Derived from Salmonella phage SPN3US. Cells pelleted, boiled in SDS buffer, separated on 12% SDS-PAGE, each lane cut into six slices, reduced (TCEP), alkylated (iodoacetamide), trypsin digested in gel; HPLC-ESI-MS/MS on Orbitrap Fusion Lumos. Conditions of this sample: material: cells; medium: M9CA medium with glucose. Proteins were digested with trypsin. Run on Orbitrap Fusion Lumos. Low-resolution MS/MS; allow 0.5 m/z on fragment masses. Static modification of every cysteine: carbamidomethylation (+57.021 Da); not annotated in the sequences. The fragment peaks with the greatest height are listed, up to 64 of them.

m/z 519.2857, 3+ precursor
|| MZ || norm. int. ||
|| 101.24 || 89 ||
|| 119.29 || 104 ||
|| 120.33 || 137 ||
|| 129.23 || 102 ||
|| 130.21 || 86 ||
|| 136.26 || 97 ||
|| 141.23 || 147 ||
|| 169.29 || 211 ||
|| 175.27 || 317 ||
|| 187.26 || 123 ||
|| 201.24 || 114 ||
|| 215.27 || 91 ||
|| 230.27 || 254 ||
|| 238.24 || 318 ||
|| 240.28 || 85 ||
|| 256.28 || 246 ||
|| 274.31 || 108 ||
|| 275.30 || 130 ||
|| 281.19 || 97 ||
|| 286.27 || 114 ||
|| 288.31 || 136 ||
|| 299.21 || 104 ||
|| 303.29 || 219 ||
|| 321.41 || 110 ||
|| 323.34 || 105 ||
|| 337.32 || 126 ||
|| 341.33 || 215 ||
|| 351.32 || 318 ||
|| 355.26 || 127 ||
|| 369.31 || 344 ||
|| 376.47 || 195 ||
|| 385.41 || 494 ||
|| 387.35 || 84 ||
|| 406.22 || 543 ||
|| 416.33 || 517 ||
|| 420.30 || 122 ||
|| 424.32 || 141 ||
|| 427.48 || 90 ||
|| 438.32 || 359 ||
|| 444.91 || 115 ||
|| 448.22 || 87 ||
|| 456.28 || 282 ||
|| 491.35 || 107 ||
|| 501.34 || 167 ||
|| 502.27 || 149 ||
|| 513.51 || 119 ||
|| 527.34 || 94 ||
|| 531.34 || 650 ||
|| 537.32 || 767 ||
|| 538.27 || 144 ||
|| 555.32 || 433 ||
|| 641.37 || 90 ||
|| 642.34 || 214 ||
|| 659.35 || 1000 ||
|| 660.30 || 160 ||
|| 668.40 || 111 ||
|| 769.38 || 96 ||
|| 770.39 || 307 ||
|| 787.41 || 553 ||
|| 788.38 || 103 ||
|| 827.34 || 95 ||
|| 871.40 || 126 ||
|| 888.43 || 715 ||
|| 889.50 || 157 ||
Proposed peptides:
1. PASISVITQQDLQR (prob. 0.99)
Mods: none | Elemental formula: C66H114N20O23 | Calculated monoisotopic mass: 1554.8366 Da | Mass error: -0.8 ppm | Matched intensity: 65% | Bonds covered: 12 of 13 | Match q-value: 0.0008 | Peptide ends: one end was not made by the enzyme | Residues the ladder does not order: P1-A2
Matched peaks: 141.23 a2 | 169.29 b2 | 175.27 y1 | 238.24 b3-H2O | 256.28 b3 | 303.29 y2 | 351.32 b4-H2O | 369.31 b4 | 376.47 b8-H2O 2+ | 385.41 b8 2+ | 416.33 y3 | 438.32 b5-H2O | 444.91 y7 2+ | 456.28 b5 | 501.34 y8 2+ | 531.34 y4 | 537.32 b6-H2O | 538.27 b6-H2O isotope | 555.32 b6 | 641.37 y5-H2O | 659.35 y5 | 660.30 y5 isotope | 668.40 b7 | 769.38 b8 or y6-H2O | 787.41 y6 | 788.38 y6 isotope | 888.43 y7 | 889.50 y7 isotope